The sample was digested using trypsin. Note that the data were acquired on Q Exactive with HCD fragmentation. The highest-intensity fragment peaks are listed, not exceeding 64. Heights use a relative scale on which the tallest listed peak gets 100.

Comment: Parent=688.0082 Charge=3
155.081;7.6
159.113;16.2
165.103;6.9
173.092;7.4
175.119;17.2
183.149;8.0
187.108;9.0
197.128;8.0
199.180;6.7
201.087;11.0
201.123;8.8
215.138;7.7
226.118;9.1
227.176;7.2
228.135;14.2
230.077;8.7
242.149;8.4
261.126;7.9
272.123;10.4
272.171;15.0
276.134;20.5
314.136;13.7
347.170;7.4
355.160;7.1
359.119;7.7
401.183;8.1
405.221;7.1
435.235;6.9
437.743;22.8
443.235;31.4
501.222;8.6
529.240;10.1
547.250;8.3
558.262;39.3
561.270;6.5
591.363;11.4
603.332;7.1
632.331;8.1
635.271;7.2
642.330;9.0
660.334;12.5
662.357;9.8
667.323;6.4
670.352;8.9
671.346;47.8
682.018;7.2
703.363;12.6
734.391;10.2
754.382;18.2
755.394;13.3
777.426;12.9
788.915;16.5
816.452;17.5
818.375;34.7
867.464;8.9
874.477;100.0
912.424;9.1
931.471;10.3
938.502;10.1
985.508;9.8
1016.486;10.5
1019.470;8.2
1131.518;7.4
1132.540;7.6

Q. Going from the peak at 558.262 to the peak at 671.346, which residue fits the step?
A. Gap 113.084: leucine or isoleucine (L/I), residue mass 113.084.

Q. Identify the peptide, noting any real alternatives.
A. EAAFQIINDELM(+15.99)LDGNPR
Confidence in the match: strong, 90%
Competing matches: none found

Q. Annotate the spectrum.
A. 173.092 [a2], 175.119 [y1], 201.087 [b2], 272.123 [b3], 272.171 [y2], 347.170 [AFQ internal], 359.119 [NDE internal], 401.183 [b4-H2O], 443.235 [y4], 529.240 [b5-H2O], 547.250 [b5], 558.262 [y5], 660.334 [b6], 671.346 [y6], 754.382 [y7-CH4SO], 818.375 [y7], 867.464 [y8-CH4SO], 931.471 [y8]

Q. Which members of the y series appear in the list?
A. y1, y2, y4, y5, y6, y7 and y8.

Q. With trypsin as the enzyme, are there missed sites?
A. Zero.

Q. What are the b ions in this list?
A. b2, b3, b5 and b6.

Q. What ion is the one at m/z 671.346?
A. m/z 671.346 represents y6, namely the last 6 residues (LDGNPR), charge 1+.